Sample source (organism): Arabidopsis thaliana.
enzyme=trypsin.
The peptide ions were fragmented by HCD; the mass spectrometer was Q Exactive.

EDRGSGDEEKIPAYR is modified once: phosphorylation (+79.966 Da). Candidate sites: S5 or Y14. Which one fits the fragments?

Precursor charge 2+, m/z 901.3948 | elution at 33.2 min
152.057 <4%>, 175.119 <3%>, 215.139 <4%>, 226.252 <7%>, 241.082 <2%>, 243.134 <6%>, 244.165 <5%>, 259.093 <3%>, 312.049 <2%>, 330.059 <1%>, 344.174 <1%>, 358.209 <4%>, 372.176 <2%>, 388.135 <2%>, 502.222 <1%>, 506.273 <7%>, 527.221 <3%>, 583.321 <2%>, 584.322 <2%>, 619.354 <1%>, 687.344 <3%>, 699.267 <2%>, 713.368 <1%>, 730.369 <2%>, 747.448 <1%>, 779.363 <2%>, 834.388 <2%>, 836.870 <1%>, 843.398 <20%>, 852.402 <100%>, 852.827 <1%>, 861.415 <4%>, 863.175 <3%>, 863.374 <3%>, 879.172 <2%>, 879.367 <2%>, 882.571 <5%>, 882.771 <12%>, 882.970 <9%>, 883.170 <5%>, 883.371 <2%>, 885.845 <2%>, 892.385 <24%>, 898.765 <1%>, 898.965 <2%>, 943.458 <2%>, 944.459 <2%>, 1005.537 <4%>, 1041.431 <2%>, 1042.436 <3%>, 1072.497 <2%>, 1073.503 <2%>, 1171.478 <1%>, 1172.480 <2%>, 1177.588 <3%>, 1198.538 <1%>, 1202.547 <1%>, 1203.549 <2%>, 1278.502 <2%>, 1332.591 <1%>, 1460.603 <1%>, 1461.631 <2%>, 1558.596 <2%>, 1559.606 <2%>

A modification at S5 accounts for y4+ at 506.273, y8+ at 1005.537 and y10+ at 1177.588, whereas one at Y14 does not. Localized to S5: EDRGS[Phospho]GDEEKIPAYR.

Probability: 0.99
Marked peaks:
- 175.119: y1+
- 241.082: int EE-H2O
- 259.093: int EE
- 506.273: y4+
- 527.221: b5-H3PO4+
- 619.354: y5+
- 699.267: b7-H3PO4+
- 730.369: y13-H3PO4++
- 747.448: y6+
- 779.363: y13++
- 836.870: y14++
- 852.402: precursor-H3PO4++
- 892.385: precursor-H2O++
- 1005.537: y8+
- 1177.588: y10+
- 1198.538: b11-H3PO4+
- 1278.502: b11-H2O+